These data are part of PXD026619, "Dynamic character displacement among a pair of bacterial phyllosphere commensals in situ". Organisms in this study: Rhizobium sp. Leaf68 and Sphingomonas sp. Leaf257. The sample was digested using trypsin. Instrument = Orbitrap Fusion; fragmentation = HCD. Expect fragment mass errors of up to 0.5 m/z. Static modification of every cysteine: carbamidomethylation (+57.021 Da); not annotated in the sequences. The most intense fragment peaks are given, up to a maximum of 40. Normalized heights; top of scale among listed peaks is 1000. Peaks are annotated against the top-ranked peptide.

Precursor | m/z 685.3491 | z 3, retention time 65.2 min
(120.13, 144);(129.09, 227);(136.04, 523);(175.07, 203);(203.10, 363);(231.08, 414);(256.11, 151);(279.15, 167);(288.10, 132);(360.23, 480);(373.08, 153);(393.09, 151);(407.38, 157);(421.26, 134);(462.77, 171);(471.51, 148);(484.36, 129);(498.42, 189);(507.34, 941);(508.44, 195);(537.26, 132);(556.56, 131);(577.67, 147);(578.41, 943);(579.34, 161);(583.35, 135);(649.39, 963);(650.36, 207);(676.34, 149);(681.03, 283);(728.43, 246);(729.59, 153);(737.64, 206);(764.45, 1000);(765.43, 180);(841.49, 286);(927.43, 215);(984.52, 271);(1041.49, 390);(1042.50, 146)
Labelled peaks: 764.45 [y(8)]; 649.39 [y(7)]; 578.41 [y(6)]; 507.34 [y(5)]; 136.04 [imm Y]; 360.23 [y(4)]; 231.08 [b(2)]; 1041.49 [y(11)]; 203.10 [a(2)]; 841.49 [b(8)]; 984.52 [y(10)]; 728.43 [b(7)]; 927.43 [y(9)]; 650.36 [y(7) M+1]; 175.07 [y(1)]; 508.44 [y(5) M+1]; 498.42 [b(10)-H2O^2+]; 765.43 [y(8) M+1]; 579.34 [y(6) M+1]; 1042.50 [y(11) M+1]; 120.13 [imm F]; 421.26 [b(8)^2+]; 288.10 [b(3)]
Candidate: TEGLKQALTAGGYDAAFGGAR
Confidence: 0.99
Modifications: none
Molecular formula: C89H140N26O30
Theoretical neutral mass: 2053.0229 Da
Bonds covered: 13 of 20
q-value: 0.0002
Protein: Sulfate adenylyltransferase subunit 2 (cysD, A0A7Y7URB4)
Measured neutral mass: 2053.025 Da
Stretches of unproven order: T1-E2, L4-A7, T9-A10, G18-A20